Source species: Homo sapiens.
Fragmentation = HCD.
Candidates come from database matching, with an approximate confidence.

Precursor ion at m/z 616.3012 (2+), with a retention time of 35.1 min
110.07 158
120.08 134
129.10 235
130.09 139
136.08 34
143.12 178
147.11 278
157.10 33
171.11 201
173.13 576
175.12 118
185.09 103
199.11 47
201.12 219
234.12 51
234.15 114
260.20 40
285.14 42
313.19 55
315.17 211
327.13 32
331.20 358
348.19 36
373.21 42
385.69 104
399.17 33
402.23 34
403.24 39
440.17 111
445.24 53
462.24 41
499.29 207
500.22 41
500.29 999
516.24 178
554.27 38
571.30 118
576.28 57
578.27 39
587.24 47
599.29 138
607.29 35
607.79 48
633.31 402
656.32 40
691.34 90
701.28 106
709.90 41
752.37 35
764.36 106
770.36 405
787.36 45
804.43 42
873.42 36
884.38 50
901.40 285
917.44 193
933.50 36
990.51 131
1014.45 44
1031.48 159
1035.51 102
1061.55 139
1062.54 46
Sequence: SLNFHGMNPSK (firm)
Chemical formula: C53H82N16O16S; Error: +5.1 ppm; Share of listed intensity explained: 62%; Protein match: Myeloid cell surface antigen CD33 (CD33, P20138); Protein positions: 342-352; Organism: Homo sapiens; Residues the ladder does not order: S1-L2
Matched peaks: 110.07: imm H; 120.08: imm F; 129.10: y1-18; 130.09: y1-17; 147.11: y1; 157.10: int. PS-28; 173.13: a2; 185.09: int. PS; 201.12: b2; 234.15: y2; 285.14: int. FH; 313.19: y3-18; 315.17: b3; 331.20: y3; 385.69: y7^2+; 440.17: int. HGMN; 445.24: y4; 462.24: b4; 516.24: y9^2+; 571.30: a5; 576.28: y5; 599.29: b5; 607.29: prec-18^2+; 607.79: prec-17^2+; 633.31: y6; 656.32: b6; 770.36: y7; 787.36: b7; 884.38: b8-17; 901.40: b8; 917.44: y8; 1014.45: y9-17; 1031.48: y9